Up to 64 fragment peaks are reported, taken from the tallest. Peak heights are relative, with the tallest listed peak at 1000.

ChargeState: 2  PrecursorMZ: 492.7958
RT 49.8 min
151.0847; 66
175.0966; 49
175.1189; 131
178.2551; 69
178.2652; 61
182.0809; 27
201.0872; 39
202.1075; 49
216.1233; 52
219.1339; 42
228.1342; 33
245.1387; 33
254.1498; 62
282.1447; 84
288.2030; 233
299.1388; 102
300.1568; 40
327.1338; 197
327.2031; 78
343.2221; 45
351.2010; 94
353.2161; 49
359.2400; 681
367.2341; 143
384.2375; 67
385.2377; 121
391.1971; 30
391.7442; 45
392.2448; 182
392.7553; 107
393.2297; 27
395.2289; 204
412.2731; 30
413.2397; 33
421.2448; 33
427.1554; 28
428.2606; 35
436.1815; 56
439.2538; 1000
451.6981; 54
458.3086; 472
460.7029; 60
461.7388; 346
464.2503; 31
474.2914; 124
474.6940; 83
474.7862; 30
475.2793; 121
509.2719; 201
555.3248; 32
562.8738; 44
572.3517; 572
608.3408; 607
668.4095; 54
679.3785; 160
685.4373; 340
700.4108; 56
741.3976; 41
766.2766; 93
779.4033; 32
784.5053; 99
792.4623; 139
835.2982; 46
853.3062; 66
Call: EAVLNVALR (confidence 99%)
Mods: none | Elemental formula: C43H77N13O13 | Theoretical neutral mass: 983.5764 Da | Explained intensity: 52% | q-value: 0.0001 | From protein: RING finger protein 145 (RNF145, Q96MT1) | Position in protein: 8-16 | Species: Homo sapiens | Stretches of unproven order: E1-A2
Explained peaks: 175.1189 (y1), 201.0872 (b2), 228.1342 (internal LN), 282.1447 (b3-H2O), 288.2030 (y2), 300.1568 (b3), 327.2031 (internal VLN), 343.2221 (y6^2+), 359.2400 (y3), 392.7553 (y7^2+), 395.2289 (b4-H2O), 413.2397 (b4), 458.3086 (y4), 509.2719 (b5-H2O), 555.3248 (y5-NH3), 572.3517 (y5), 608.3408 (b6-H2O), 668.4095 (y6-NH3), 679.3785 (b7-H2O), 685.4373 (y6), 784.5053 (y7), 792.4623 (b8-H2O)

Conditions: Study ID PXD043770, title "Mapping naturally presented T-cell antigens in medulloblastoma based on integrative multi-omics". The sample was prepared from Homo sapiens. Digestion: none; peptides measured without protease treatment. The instrument in this experiment was Orbitrap Fusion Lumos; ions were fragmented by CID.